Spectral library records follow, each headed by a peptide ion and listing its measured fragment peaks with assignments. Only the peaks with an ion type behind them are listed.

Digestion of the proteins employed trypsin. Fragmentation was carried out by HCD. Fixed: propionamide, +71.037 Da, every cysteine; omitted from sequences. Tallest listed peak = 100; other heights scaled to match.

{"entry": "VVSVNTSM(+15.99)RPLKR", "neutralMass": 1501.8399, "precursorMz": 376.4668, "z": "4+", "ions": {"112.087": [5, "imm R-17"], "158.092": [5, "y1-17"], "171.149": [100, "a2"], "175.119": [66, "y1"], "199.144": [25, "b2"], "268.165": [15, "b3-18"], "286.177": [7, "b3"], "301.151": [4, "internal-SVN"], "367.235": [3, "b4-18"], "385.238": [3, "b4"], "408.746": [4, "y6^2+"], "420.263": [11, "y7-64^2+"], "452.263": [6, "y7^2+"], "470.787": [10, "y8-64^2+"], "502.785": [10, "y8^2+"], "513.352": [12, "y4"], "527.808": [41, "y9-64^2+"], "550.803": [10, "y9-18^2+"], "551.297": [17, "y9-17^2+"], "559.807": [27, "y9^2+"], "577.340": [7, "y10-64^2+"], "600.826": [3, "b11^2+"], "601.330": [3, "b11^2+ M+1"], "609.348": [4, "y10^2+"], "620.857": [14, "y11-64^2+"], "643.855": [3, "y11-18^2+"], "644.350": [6, "y11-17^2+"], "652.858": [9, "y11^2+"]}}
Assignment confidence: confident, 99%

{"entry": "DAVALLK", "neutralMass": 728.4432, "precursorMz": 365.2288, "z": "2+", "ions": {"72.081": [59, "imm V"], "84.081": [8, "imm K-17"], "86.097": [38, "imm L/I"], "88.040": [12, "a1"], "101.107": [2, "imm K"], "129.102": [17, "y1-18"], "130.086": [9, "y1-17"], "143.118": [15, "internal-AV-28"], "147.113": [24, "y1"], "157.134": [4, "internal-AL-28"], "159.076": [100, "a2"], "169.060": [2, "b2-18"], "171.112": [12, "internal-AV"], "185.128": [10, "internal-AL"], "187.071": [42, "b2"], "199.181": [2, "internal-LL-28"], "227.176": [3, "internal-LL"], "242.149": [1, "internal-AVA"], "242.187": [4, "y2-18"], "260.196": [34, "y2"], "284.197": [24, "internal-VAL"], "286.140": [6, "b3"], "298.211": [3, "internal-ALL"], "357.175": [4, "b4"], "373.280": [11, "y3"], "444.318": [37, "y4"], "543.386": [20, "y5"]}}
Assignment confidence: confident, 99%

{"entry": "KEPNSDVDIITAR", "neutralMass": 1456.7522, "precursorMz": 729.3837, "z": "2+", "ions": {"102.055": [4, "imm E"], "158.092": [5, "y1-17"], "175.119": [34, "y1"], "240.134": [56, "b2-18"], "241.117": [5, "b2-17"], "246.155": [7, "y2"], "258.144": [17, "b2"], "299.135": [6, "internal-PNS"], "347.204": [15, "y3"], "414.161": [10, "internal-PNSD"], "460.287": [18, "y4"], "513.232": [4, "internal-PNSDV"], "573.370": [30, "y5"], "591.810": [6, "y11-18^2+"], "592.306": [7, "y11-17^2+"], "600.813": [54, "y11^2+"], "628.260": [7, "internal-PNSDVD"], "688.398": [31, "y6"], "720.369": [8, "parent-18^2+"], "787.468": [24, "y7"], "885.395": [5, "b8"], "902.490": [17, "y8"], "989.524": [38, "y9"], "1086.540": [5, "y10-17"], "1103.571": [22, "y10"], "1182.613": [4, "y11-18"], "1200.621": [100, "y11"], "1329.657": [7, "y12"]}}
Assignment confidence: confident, 99%